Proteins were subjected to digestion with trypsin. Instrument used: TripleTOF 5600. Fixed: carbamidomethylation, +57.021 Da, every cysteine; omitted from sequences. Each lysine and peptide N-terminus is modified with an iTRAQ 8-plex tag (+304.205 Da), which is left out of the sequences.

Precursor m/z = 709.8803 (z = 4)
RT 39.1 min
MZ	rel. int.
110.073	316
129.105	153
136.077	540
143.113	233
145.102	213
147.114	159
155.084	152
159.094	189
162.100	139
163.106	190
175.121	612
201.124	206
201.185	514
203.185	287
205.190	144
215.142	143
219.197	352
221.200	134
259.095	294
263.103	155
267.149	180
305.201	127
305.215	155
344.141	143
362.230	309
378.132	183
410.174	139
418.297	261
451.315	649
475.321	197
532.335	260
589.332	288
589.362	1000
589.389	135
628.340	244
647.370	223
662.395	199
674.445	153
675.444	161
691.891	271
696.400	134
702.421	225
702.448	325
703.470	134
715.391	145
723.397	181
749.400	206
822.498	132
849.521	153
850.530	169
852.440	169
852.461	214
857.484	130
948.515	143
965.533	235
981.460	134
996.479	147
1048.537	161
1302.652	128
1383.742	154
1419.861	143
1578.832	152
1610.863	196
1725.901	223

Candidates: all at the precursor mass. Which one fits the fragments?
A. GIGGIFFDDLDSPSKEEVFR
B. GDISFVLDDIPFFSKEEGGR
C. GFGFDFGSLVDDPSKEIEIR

A: GIGGIFFDDLDSPSKEEVFR. Looking at matched b and y ions, we get 11 for A, 2 for B and 2 for C.

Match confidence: 0.99
Peaks accounted for:
175.121: y1 +R
691.891: y9 2+
749.400: y10 2+ +D
1610.863: y11 +L
1725.901: y12 +D
362.230: b1 +G
475.321: b2 +I
532.335: b3 +G
589.362: b4 +G
702.448: b5 +I
849.521: b6 +F
378.132: FDD internal
410.174: FFD internal
305.215: intact tag